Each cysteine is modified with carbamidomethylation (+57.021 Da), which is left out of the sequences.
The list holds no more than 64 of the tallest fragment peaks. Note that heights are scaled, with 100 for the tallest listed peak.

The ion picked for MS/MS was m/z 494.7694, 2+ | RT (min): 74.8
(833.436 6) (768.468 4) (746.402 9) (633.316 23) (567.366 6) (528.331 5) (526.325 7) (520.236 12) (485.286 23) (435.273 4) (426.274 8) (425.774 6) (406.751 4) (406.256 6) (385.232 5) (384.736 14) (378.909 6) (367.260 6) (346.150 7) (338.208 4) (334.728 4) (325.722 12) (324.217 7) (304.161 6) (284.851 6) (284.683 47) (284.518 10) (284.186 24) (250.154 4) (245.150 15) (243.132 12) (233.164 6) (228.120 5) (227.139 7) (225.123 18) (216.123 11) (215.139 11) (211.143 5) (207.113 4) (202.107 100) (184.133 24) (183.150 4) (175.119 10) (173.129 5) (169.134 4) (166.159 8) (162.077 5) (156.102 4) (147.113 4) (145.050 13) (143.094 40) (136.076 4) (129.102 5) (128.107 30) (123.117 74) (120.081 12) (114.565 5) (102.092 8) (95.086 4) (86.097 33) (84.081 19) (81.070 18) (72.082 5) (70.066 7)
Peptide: (ac)-LSILSEER, 85%
Modifications: acetylation on the N-terminus
Molecular formula: C42H73N11O16
Theoretical neutral mass: 987.5237 Da
Precursor error: +0.6 ppm
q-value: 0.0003
From protein: Spectrin alpha chain, non-erythrocytic 1 (Sptan1, P16546)
Measured neutral mass: 987.524 Da
Order taken from the database: S5-E6
Assigned peaks: 86.097 -> imm(L/I), 128.107 -> a1, 633.316 -> y5, 225.123 -> b2-H2O, 243.132 -> b2, 520.236 -> y4, 215.139 -> a2, 175.119 -> y1, 746.402 -> y6, 304.161 -> y2, 833.436 -> y7, 338.208 -> b3-H2O, 156.102 -> b1

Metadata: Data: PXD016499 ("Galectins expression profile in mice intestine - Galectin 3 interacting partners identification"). Sample origin: Mus musculus. The sample: strain: C57BL/6; material: jejunum enterocytes. The enzyme used for digestion was trypsin. The fragmentation method was HCD.